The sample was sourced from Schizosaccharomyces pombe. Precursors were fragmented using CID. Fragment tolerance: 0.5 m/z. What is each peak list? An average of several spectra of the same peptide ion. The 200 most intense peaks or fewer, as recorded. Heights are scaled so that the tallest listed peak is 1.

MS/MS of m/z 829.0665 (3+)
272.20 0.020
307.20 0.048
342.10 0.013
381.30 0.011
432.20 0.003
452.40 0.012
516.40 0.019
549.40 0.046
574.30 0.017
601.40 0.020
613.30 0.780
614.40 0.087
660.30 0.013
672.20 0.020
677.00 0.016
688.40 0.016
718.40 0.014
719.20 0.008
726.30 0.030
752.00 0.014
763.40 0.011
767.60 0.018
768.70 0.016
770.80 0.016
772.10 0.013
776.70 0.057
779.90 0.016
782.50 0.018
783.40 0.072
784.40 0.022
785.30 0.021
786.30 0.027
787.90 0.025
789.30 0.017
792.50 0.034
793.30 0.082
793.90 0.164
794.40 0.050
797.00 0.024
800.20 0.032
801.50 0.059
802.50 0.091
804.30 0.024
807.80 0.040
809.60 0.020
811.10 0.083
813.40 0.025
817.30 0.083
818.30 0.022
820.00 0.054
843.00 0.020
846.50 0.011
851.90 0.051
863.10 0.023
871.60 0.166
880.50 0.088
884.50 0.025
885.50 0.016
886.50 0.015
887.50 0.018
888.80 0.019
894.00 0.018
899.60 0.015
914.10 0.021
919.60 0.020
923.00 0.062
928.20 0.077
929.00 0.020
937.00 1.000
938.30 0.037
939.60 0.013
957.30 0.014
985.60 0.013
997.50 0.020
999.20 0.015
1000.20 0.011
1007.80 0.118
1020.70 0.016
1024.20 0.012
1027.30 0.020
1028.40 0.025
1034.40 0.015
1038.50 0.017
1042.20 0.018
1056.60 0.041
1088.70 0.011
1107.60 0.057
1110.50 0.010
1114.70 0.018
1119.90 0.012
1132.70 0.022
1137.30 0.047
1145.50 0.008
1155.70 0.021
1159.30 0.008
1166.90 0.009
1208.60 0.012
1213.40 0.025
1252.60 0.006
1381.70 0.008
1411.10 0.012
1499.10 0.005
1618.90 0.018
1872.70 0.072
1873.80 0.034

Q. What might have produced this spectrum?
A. VNC(cam)AENEPLGEFQLTGIPPM(ox)PR, probability 99%

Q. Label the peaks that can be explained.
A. 613.30 [y5]; 307.20 [y5 2+]; 726.30 [y6]; 783.40 [y7]; 884.50 [y8]; 786.30 [y14 2+]; 817.30 [b7]; 1027.30 [b9]; 1213.40 [b11]; 801.50 [b14 2+]; 851.90 [b15 2+]; 880.50 [b16 2+]; 1872.70 [b17]; 937.00 [b17 2+]; 800.20 [b7-NH3]; 792.50 [b14-H2O 2+]; 871.60 [b16-H2O 2+]; 614.40 [y5 isotope]; 784.40 [y7 isotope]; 818.30 [b7 isotope]; 885.50 [y8 isotope]; 1873.80 [b17 isotope]